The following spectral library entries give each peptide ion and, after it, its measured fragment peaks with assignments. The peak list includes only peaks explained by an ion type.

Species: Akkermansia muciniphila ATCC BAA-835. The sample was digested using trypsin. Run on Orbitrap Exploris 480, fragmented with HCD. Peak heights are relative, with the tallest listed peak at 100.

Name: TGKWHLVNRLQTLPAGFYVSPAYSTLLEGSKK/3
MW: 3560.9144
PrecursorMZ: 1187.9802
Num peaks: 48
129.1023 26 y1-H2O
287.1711 8 b3
419.2612 17 y4
473.2505 18 b4
536.2495 11 int. PAGFY
548.3031 11 y5
603.3502 8 b10^2+
610.3133 16 b5
635.3175 13 int. PAGFYV
647.3577 14 y12^2+
661.3868 12 y6
667.3812 14 b11^2+
690.8736 12 y13^2+
708.8965 13 b12-H2O^2+
717.9032 27 b12^2+
723.3910 16 b6
765.4412 23 b13-H2O^2+
765.9416 24 b13-NH3^2+
774.4448 100 b13^2+
822.4592 13 b7
822.9718 11 b14^2+
823.4726 15 b14^2+ isotope
858.4922 24 b15^2+
886.9994 25 b16^2+
960.5345 45 b17^2+
962.5547 15 y9
1008.0300 33 y19^2+
1042.0714 50 b18^2+
1091.6057 51 b19^2+
1125.6299 9 y10
1126.1265 15 b20-H2O^2+
1126.6134 30 b20-NH3^2+
1135.1216 40 b20^2+
1135.6189 64 b20^2+ isotope
1179.1298 16 y22^2+
1179.6199 42 y11-NH3
1181.9604 15 p-H2O^3+
1293.7040 65 y12
1370.7292 9 y25^2+
1380.7399 62 y13
1420.2628 11 y26^2+
1476.7996 11 y27^2+
1479.8030 22 y14
1545.3286 9 y28^2+
1545.8296 23 y28^2+ isotope
1547.8779 28 b13
1642.8879 13 y15
2015.0859 9 y19
Confidence: 99%

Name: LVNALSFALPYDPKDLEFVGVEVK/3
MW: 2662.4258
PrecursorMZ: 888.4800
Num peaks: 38
120.0809 80 F immonium
129.1023 58 y1-H2O
136.0757 28 Y immonium
158.0927 18 int. NA-CO
183.1492 16 int. LP-CO
185.1650 93 a2
186.0875 22 int. NA
211.1453 11 int. LP
213.1600 46 b2
235.1080 11 int. SF
246.1816 20 y2
285.1566 20 int. VNA
299.1721 37 int. NAL
306.1453 52 int. SFA
327.2036 55 b3
370.2467 15 a4
375.2258 16 y3
376.1511 44 int. PYD
398.2402 54 b4
419.2301 26 int. ALSF
489.2335 13 int. LPYD
531.3152 22 y5
630.3801 10 y6
680.3824 40 y12^2+
777.4531 12 y7
867.9542 100 y15^2+
906.4977 11 y8
924.4954 36 y16^2+
960.0130 25 y17^2+
960.5178 38 y17^2+ isotope
1019.5737 11 y9
1033.5450 27 y18^2+
1077.0645 52 y19^2+
1133.6151 25 y20^2+
1134.5955 36 y10
1226.1541 16 y22^2+
1359.7521 72 y12
1734.9030 35 y15
Confidence: 99%

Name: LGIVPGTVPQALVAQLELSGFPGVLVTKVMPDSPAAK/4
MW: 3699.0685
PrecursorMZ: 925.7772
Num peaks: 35
120.0807 17 F immonium
129.1023 15 y1-H2O
200.1031 20 int. QA
243.1332 16 int. LE
254.1500 11 int. VPG
284.1970 74 b3
355.2004 14 int. VPGT
355.2728 36 a4
367.2347 12 int. GIVP
383.2659 60 b4
386.2396 16 y4
410.2405 10 int. PQAL
473.2731 34 y5
509.3081 13 int. PQALV
638.3884 14 b7
685.3508 45 y7
737.4562 54 b8
805.4538 100 y16^2+
816.3928 24 y8
878.9873 22 y17^2+
907.5010 86 y18^2+
915.4630 21 y9
951.0150 79 y19^2+
962.5610 13 b10
1007.5578 53 y20^2+
1033.6033 34 b11
1043.5579 12 y10
1072.0835 59 y21^2+
1128.6267 27 y22^2+
1144.6038 34 y11
1146.6837 39 b12
1243.6720 21 y12
1316.7888 11 b14
1356.7581 23 y13
1609.9073 25 y16
Confidence: 99%

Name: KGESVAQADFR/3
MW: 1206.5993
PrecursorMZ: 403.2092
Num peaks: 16
101.0709 14 Q immonium
120.0807 100 F immonium
175.1190 28 y1
258.1472 5 int. SVA
309.6524 7 y5-H2O^2+
322.1872 60 y2
384.1869 10 b4-H2O
437.2146 17 y3
483.2567 12 b5-H2O
490.2473 4 y4-H2O
501.2675 38 b5
508.2504 27 y4
572.3026 16 b6
619.2822 23 y5-NH3
636.3111 19 y5
707.3445 7 y6
Confidence: 99%